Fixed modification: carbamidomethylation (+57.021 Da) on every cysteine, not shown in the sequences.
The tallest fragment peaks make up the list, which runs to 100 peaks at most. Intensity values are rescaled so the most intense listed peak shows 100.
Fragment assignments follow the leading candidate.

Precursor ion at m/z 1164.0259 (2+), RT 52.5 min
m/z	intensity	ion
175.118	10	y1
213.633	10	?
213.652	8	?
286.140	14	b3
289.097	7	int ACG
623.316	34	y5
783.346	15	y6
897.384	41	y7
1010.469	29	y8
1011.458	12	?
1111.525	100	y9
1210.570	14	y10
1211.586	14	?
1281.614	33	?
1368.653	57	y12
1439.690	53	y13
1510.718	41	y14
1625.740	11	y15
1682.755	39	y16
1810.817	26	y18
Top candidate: VADACGAGDAAASVTINCPTSYR
Reliability: 98%
Formula: C94H151N29O36S2; Calculated mass: 2326.0318 Da; Backbone bonds with an ion: 14 of 22; Observed mass: 2326.037 Da

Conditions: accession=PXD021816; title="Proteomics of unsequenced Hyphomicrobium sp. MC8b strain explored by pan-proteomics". Sample organism: Hyphomicrobium sp. MC8b. Cell pellets lysed in LDS buffer with bead beating; short SDS-PAGE, single gel band in-gel trypsin digestion; nanoLC C18 90-min gradient on Q Exactive HF, Top20 data-dependent HCD, label-free quantification. Protein cleavage by trypsin. What were the spectra measured on? Q Exactive HF.